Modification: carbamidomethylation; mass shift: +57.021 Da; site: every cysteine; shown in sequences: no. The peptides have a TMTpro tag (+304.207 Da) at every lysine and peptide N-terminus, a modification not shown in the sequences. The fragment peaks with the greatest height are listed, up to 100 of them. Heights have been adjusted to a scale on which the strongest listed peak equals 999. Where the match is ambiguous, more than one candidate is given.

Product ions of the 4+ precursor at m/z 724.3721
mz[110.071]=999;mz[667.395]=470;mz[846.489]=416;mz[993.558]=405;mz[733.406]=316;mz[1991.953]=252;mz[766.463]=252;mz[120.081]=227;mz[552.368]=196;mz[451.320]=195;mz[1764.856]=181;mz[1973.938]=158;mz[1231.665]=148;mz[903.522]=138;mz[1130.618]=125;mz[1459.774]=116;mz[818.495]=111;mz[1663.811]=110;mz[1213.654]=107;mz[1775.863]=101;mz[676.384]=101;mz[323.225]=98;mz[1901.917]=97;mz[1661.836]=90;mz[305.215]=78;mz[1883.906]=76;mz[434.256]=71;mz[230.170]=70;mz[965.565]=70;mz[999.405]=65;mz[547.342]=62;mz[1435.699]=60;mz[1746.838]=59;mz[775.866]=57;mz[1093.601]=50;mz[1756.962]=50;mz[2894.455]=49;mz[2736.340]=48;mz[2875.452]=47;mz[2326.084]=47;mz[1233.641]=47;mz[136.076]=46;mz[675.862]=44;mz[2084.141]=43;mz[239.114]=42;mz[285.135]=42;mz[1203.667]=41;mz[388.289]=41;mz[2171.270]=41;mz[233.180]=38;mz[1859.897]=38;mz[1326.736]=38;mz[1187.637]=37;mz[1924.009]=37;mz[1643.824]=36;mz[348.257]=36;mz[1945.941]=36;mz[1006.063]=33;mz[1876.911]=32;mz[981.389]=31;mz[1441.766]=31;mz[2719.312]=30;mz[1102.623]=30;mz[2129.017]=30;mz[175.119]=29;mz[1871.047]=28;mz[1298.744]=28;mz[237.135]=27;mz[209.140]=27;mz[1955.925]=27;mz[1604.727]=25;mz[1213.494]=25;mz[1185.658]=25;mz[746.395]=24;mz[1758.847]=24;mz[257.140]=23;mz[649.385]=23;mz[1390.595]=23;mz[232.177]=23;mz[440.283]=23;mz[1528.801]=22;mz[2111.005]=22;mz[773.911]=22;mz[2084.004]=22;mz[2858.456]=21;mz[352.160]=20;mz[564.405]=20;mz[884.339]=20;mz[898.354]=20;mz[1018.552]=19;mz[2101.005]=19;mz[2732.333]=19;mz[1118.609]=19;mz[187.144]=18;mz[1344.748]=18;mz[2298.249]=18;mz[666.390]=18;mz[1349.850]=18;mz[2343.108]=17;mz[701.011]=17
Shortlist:
1. ELEGLFHTIDSDNTN[+0.9840]HVDTK | likely
2. ELEGLFHTIDSDN[+0.9840]TNHVDTK | long shot
The doubt is over which residue is modified.
Organism: Rattus norvegicus
Peak annotations (top candidate):
110.071 imm(H)
667.395 y3+
846.489 b5+
993.558 b6+
733.406 b4+
1991.953 b15+
766.463 y4+
120.081 imm(F)
552.368 y2+
451.320 y1+
1764.856 y13+
1973.938 b15-H2O+
1231.665 b8+
903.522 y5+
1130.618 b7+
1459.774 b10+
818.495 a5+
1663.811 y12+
1213.654 b8-H2O+
1775.863 b13+
676.384 b3+
1901.917 y14+
1661.836 b12+
305.215 intact tag
1883.906 y14-H2O+
434.256 b1+
965.565 a6+
547.342 b2+
1435.699 y10+
1746.838 y13-H2O+
775.866 y11++
2894.455 prec+
2326.084 b18-NH3+
1233.641 y8+
239.114 int. HT
285.135 int. FH
1203.667 a8+
1859.897 b14-NH3+
1326.736 b9-H2O+
1643.824 b12-H2O+
1876.911 b14+
1441.766 b10-H2O+
1102.623 a7+
2129.017 b16+
237.135 int. HV
209.140 int. HV-CO
1758.847 b13-NH3+
257.140 int. FH-CO
649.385 y3-H2O+
1528.801 b11-H2O+
2111.005 b16-H2O+
773.911 b11++
352.160 int. N[+0.9840]HV
1018.552 y6+
2101.005 a16+
1344.748 b9+
2343.108 b18+

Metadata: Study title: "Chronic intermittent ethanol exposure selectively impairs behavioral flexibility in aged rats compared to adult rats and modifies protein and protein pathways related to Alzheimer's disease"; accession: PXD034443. Sample organism: Rattus norvegicus. Experimental condition: material: hippocampus; time: aged (70 weeks old at start); tmt mix: ethanol gavage and water gavage rats; fraction: 18. Peptides were generated by digestion with trypsin. What were the spectra measured on? Q Exactive HF.